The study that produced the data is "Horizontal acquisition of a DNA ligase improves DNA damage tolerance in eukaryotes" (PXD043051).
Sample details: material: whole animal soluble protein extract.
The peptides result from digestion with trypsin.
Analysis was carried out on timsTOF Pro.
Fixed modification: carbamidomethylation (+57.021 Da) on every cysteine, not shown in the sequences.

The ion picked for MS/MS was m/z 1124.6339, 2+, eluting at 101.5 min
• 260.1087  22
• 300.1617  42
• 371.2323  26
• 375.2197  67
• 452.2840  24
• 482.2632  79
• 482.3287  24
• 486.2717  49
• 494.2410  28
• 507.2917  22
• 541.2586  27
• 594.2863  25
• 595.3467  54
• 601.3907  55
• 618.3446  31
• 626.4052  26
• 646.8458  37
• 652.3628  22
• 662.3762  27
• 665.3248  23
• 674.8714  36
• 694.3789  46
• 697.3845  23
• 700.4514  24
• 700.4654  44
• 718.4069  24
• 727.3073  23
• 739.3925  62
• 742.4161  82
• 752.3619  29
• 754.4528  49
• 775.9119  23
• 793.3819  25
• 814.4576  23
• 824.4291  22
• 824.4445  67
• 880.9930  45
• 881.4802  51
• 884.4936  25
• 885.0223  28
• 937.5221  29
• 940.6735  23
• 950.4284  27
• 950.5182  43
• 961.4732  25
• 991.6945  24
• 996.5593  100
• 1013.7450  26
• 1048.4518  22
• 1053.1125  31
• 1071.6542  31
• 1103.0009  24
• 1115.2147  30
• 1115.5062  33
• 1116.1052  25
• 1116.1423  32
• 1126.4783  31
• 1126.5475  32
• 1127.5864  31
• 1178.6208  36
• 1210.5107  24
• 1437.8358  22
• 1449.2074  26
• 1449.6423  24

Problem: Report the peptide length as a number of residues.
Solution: It has 20 residues.

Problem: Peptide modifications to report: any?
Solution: Yes. Modification(s): acetylation on the N-terminus.

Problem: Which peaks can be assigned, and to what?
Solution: 375.2197 is y3+, 482.2632 is b4+, 486.2717 is internal PQLF, 595.3467 is b5+, 601.3907 is y5+, 674.8714 is b12++, 700.4654 is y6+, 718.4069 is y13++, 739.3925 is b13++, 742.4161 is b6+, 824.4445 is b15++, 880.9930 is b16++, 937.5221 is b17++, 950.5182 is b8+, 996.5593 is y18++, 1053.1125 is y19++, 1116.1052 is parent-NH3++, 1178.6208 is b10+

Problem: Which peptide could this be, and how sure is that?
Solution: (ac)-TLPQLFAHIDGIEAVLILDK (99%)

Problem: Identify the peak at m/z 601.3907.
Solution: mz=601.3907; ion=y5+; description=the last 5 residues (LILDK), charge 1+